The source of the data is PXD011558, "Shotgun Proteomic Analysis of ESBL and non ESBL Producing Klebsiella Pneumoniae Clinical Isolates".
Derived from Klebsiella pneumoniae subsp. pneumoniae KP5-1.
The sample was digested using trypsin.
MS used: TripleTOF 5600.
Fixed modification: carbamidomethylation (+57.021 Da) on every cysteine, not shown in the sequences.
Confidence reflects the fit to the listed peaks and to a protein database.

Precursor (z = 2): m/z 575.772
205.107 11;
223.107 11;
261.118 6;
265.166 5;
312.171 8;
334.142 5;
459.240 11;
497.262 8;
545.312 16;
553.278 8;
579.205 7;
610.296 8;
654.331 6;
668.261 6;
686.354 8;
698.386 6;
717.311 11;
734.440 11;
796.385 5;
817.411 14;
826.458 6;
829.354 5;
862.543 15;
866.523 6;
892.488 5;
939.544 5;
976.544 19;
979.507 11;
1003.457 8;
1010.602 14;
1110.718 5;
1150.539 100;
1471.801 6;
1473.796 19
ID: FGEMNIFHR
Est. probability: 99%
Bonds covered: 6 of 8; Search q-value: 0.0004; Neutral mass: 1149.529 Da
Peaks accounted for:
312.171  y(2)
334.142  b(3)
459.240  y(3)
579.205  b(5)
686.354  y(5)
817.411  y(6)
1003.457  y(8)